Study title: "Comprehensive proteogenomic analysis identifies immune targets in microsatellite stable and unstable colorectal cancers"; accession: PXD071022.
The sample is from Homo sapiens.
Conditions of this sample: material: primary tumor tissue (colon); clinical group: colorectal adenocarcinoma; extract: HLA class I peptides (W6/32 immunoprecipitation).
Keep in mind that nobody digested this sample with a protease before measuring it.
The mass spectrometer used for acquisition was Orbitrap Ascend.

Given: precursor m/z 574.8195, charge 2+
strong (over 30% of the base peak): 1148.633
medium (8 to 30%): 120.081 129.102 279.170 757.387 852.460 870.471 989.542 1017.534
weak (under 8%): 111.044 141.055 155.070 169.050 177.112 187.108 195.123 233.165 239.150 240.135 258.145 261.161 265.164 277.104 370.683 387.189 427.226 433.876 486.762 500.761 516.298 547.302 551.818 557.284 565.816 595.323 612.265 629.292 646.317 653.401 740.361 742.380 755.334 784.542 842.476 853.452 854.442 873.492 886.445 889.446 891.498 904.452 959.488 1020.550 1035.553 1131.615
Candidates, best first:
* KEENQKIFL (99%)
Elemental formula: C52H85N13O16
Theoretical neutral mass: 1147.6237 Da
Explained intensity: 76%
Bond coverage: 6 of 8
From protein: Tubby-related protein 3 (TULP3, O75386)
Protein positions: 227-235
Neutral mass: 1147.624 Da
Residues the ladder does not order: K1-E2, N4-Q5
Ions assigned: y2 (279.17), y7 (891.50), b2 (258.15), b3 (387.19), b5 (629.29), b6 (757.39), b7 (870.47), b8 (1017.53), y2-H2O (261.16), y7-H2O (873.49), b2-H2O (240.14), b5-NH3 (612.27), b6-NH3 (740.36), b6-NH3++ (370.68), b7-H2O (852.46), b7-NH3 (853.45), b7-NH3++ (427.23), b8-NH3++ (500.76), a7 (842.48), a8 (989.54), precursor-H2O++ (565.82), precursor (1148.63), imm. F (120.08)